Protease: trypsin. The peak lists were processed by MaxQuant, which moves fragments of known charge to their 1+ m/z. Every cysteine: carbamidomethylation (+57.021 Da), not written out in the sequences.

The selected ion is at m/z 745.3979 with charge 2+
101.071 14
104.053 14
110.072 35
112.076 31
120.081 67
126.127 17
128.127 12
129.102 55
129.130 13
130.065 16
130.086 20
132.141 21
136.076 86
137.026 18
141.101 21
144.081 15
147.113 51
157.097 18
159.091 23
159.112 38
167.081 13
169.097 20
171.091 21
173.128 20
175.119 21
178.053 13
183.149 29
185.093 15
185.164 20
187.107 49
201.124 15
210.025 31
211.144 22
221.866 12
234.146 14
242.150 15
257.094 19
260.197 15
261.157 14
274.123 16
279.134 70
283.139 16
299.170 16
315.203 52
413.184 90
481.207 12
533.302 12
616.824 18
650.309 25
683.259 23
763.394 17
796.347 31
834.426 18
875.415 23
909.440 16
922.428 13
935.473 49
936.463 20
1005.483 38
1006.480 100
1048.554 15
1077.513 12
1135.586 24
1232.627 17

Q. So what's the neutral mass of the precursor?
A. Computed: 1488.781 Da. Method: (m/z − 1.00728) × 2.

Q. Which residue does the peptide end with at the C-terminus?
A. That is lysine (K).

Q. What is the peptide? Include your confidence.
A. SVAPSITALFGPDSK (high, 99%)

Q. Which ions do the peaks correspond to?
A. y1+ at 147.11 | y2+ at 234.15 | y6+ at 650.31 | y7+ at 763.39 | y8+ at 834.43 | y9+ at 935.47 | y10+ at 1048.55 | y11+ at 1135.59 | y12+ at 1232.63 | y12++ at 616.82 | b2+ at 187.11 | y1-H2O+ at 129.10 | y1-NH3+ at 130.09 | b2-H2O+ at 169.10 | a2+ at 159.11 | imm(F) at 120.08

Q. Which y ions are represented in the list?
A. y1, y2, y6, y7, y8, y9, y10, y11 and y12.